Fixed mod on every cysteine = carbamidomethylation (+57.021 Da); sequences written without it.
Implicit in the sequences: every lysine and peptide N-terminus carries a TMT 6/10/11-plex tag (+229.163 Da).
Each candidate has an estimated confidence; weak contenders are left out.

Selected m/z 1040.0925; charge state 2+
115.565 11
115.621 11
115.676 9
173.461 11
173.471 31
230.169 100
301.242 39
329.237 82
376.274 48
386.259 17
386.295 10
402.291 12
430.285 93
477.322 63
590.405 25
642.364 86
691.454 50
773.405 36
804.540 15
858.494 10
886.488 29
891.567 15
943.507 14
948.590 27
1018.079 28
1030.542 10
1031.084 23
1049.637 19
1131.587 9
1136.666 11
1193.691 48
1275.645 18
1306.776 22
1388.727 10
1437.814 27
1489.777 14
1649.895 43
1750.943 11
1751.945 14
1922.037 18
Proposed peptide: VTPDMLGSTGSITITK
P(correct): 99%
Other candidates: none found
Mods: only the fixed ones
Formula: C85[13C]8H161N19[15N]2O29S
Calculated mass: 2078.1699 Da
Mass error: +0.3 ppm
Cleavages seen: 14 of 15
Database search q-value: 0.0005
Stretches of unproven order: P3-D4
Assignments: whole tag (230.169) | a1 (301.242) | b1 (329.237) | y1 (376.274) | a2 (402.291) | b2 (430.285) | y2 (477.322) | y3 (590.405) | b4 (642.364) | y4 (691.454) | b5 (773.405) | y5 (804.540) | a6 (858.494) | b6 (886.488) | y6 (891.567) | b7 (943.507) | y7 (948.590) | b8 (1030.542) | p-H2O++ (1031.084) | y8 (1049.637) | b9 (1131.587) | y9 (1136.666) | y10 (1193.691) | b11 (1275.645) | y11 (1306.776) | b12 (1388.727) | y12 (1437.814) | b13 (1489.777) | y14 (1649.895) | y15 (1750.943) | y15 iso1 (1751.945)

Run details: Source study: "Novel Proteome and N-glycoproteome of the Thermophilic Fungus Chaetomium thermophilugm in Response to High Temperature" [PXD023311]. The sample originates from Thermochaetoides thermophila. The sample was digested using trypsin. Peptides were fragmented with HCD and the spectra were recorded on Q Exactive Plus.